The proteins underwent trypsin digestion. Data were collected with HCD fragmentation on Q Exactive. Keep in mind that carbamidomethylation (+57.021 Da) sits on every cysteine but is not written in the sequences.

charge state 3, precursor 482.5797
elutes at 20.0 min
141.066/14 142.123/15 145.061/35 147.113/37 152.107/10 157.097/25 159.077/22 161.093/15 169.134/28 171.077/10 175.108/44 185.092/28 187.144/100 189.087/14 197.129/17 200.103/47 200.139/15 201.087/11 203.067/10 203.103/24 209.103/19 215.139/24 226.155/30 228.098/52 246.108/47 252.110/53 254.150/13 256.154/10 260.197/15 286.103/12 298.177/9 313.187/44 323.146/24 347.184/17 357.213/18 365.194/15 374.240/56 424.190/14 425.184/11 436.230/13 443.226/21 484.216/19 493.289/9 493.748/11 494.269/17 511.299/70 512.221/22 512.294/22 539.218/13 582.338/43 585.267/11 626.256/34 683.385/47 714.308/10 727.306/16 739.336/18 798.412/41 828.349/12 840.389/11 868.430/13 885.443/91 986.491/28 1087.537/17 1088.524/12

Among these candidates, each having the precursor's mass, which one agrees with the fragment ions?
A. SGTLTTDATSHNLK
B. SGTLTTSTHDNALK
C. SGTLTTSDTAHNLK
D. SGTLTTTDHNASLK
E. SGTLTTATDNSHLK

The answer is C. Count of matched b and y ions: 12 for A, 10 for B, 15 for C, 9 for D and 9 for E.

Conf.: firm
Labelled peaks:
* 147.113 = y1
* 260.197 = y2
* 374.240 = y3
* 511.299 = y4
* 256.154 = y4++
* 582.338 = y5
* 683.385 = y6
* 798.412 = y7
* 885.443 = y8
* 443.226 = y8++
* 986.491 = y9
* 493.748 = y9++
* 1087.537 = y10
* 145.061 = b2
* 246.108 = b3
* 357.213 = y3-NH3
* 493.289 = y4-H2O
* 494.269 = y4-NH3
* 228.098 = b3-H2O
* 141.066 = int. GT-H2O
* 159.077 = int. GT
* 161.093 = int. TS-CO
* 171.077 = int. TS-H2O
* 175.108 = int. TT-CO
* 185.092 = int. TT-H2O
* 187.144 = int. TL-CO
* 189.087 = int. TS
* 197.129 = int. TL-H2O
* 203.067 = int. SD
* 203.103 = int. TT
* 209.103 = int. AH
* 215.139 = int. TL
* 252.110 = int. HN
* 323.146 = int. AHN
* 365.194 = int. HNL
* 436.230 = int. AHNL